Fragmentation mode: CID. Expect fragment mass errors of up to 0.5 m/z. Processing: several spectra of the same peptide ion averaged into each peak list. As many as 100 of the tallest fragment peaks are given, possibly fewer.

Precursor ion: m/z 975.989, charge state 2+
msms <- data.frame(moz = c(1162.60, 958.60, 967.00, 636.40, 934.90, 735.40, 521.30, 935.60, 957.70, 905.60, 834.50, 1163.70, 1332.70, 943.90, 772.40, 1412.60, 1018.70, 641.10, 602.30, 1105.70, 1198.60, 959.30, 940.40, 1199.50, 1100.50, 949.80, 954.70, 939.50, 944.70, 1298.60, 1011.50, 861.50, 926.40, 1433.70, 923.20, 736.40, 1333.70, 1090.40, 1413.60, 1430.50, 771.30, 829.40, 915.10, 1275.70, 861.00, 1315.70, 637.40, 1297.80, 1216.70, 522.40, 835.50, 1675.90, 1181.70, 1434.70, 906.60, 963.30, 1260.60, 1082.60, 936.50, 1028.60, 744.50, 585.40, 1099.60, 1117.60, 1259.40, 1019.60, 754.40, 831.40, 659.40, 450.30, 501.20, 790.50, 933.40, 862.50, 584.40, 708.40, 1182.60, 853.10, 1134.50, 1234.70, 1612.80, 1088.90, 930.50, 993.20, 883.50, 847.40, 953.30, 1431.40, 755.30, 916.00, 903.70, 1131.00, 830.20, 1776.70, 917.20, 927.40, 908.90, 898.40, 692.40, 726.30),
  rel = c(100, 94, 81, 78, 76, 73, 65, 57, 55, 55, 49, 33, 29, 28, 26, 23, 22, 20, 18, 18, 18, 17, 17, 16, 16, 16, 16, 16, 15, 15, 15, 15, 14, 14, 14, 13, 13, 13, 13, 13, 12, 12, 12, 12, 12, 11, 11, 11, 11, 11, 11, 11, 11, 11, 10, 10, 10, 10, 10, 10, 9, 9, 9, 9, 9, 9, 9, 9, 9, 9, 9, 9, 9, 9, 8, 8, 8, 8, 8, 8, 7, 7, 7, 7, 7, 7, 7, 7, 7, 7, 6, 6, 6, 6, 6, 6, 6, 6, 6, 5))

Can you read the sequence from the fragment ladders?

Neutral mass 1949.963 Da (precursor m/z 975.989, 2+).

y ladder, starting at 19.018 for water plus a proton, read from the C-terminus:
y ion 450.30: +431.28 = a gap of unknown composition
y ion 521.30: +71.00 = A
y ion 636.40: +115.10 = D
y ion 735.40: +99.00 = V
y ion 834.50: +99.10 = V
y ion 905.60: +71.10 = A
y ion 1018.70: +113.10 = L/I
y ion 1105.70: +87.00 = S
y ion 1162.60: +56.90 = G
y ion 1275.70: +113.10 = L/I
y ion 1332.70: +57.00 = G
y ion 1433.70: +101.00 = T
y ion 1675.90: +242.20 = possibly E + L/I, or K/Q + N (order not shown)
What remains between the final y ion and the whole peptide (MH+)? 275.07 = possibly F + K/Q, or K/Q + M(+15.99) (order not shown)

b ladder, starting at 1.007 for a proton, read from the N-terminus:
b ion 933.40: +932.39 = a gap of unknown composition
b ion 1117.60: +184.20 = possibly A + L/I, or P + S (order not shown)
b ion 1216.70: +99.10 = V
b ion 1315.70: +99.00 = V
b ion 1776.70: +461.00 = a gap of unknown composition
From the final b ion to the full peptide (MH+, water subtracted): 156.26 = R

From b 1776.70, y 450.30 and the neutral mass: 275.02 = possibly F + K/Q, or K/Q + M(+15.99) (order not shown)

The steps fix [275.07][242.20]TGLGSLAVVDA[275.02]R, where a mass stands for residues that they leave open. L = Leu or Ile.

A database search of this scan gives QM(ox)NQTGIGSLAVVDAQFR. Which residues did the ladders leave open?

275.07: QM(ox), 275.094 by calculation
242.20: NQ, 242.102 by calculation
275.02: QF, 275.127 by calculation
The peptide's calculated mass is 1949.963 Da.

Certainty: 99%
Matched peaks: 450.30 y3+; 521.30 y4+; 636.40 y5+; 735.40 y6+; 834.50 y7+; 905.60 y8+; 1018.70 y9+; 1105.70 y10+; 1162.60 y11+; 1275.70 y12+; 1332.70 y13+; 1433.70 y14+; 1675.90 y16+; 933.40 b9+; 1117.60 b11+; 1216.70 b12+; 1315.70 b13+; 1776.70 b17+; 501.20 b4-NH3+; 602.30 b5-NH3+; 659.40 b6-NH3+; 771.30 b7-H2O+; 772.40 b7-NH3+; 829.40 b8-NH3+; 1028.60 b10-H2O+; 1099.60 b11-H2O+; 1100.50 b11-NH3+; 1198.60 b12-H2O+; 1297.80 b13-H2O+; 1298.60 b13-NH3+; 1412.60 b14-H2O+; 1612.80 b16-NH3+; 967.00 parent-H2O++; 522.40 y4+ isotope; 637.40 y5+ isotope; 736.40 y6+ isotope; 835.50 y7+ isotope; 906.60 y8+ isotope; 1019.60 y9+ isotope; 1163.70 y11+ isotope; 1199.50 b12-H2O+ isotope; 1333.70 y13+ isotope; 1413.60 b14-H2O+ isotope; 1434.70 y14+ isotope